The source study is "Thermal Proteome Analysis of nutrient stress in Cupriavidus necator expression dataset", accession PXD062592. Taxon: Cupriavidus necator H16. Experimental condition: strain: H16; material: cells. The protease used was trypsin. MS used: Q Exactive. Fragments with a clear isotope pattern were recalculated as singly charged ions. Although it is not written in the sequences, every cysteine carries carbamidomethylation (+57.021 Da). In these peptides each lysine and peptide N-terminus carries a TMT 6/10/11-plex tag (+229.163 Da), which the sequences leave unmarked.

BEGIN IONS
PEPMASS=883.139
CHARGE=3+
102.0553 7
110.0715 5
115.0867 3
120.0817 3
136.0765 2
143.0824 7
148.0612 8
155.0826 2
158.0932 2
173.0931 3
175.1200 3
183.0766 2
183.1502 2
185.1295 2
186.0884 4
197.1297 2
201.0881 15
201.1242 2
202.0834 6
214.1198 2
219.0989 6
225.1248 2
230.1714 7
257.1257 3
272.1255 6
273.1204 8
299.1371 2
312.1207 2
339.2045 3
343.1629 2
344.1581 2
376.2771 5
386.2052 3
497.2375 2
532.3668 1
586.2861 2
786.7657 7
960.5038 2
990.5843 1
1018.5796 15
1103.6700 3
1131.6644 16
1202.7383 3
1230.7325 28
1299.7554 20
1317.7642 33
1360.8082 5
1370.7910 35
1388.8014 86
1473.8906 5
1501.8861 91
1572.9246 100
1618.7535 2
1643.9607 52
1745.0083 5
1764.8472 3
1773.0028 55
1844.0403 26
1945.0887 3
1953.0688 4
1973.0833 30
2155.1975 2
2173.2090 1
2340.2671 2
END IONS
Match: MNKGELVSAIAAEAELSNAAAE, confident, 99%
Modified residues: only the fixed ones | Chemical formula: C107[13C]8H193N27[15N]2O39S | Backbone bonds with an ion: 14 of 21 | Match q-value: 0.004 | Protein: DNA-binding protein HU family (hupB3, Q0K1U9) | Location: 1-22 | Stretches of unproven order: M1-E5, L16-S17, N18-A20
Marked peaks: 1572.9246 b11 | 1501.8861 b10 | 1388.8014 b9 | 1773.0028 b13 | 1643.9607 b12 | 1370.7910 b9-H2O | 1317.7642 b8 | 1973.0833 b15 | 1230.7325 b7 | 1844.0403 b14 | 1299.7554 b8-H2O | 1131.6644 b6 | 1018.5796 b5 | 201.0881 y2-H2O | 273.1204 int. SNA | 148.0612 y1 | 230.1714 tag ion | 102.0553 Imm-E | 143.0824 int. AA | 219.0989 y2 | 202.0834 int. SN | 272.1255 y3-H2O | 1745.0083 a13 | 1360.8082 a9 | 1473.8906 a10 | 186.0884 int. NA | 257.1257 int. NAA | 386.2052 int. LSNA | 1945.0887 a15 | 1202.7383 a7 | 1103.6700 a6 | 115.0867 int. AA-CO | 2340.2671 b19-H2O | 158.0932 int. NA-CO | 344.1581 int. SNAA | 201.1242 int. LS | 185.1295 int. AI | 2155.1975 b17-H2O | 343.1629 y4-H2O | 214.1198 int. AAA | 990.5843 a5 | 2173.2090 b17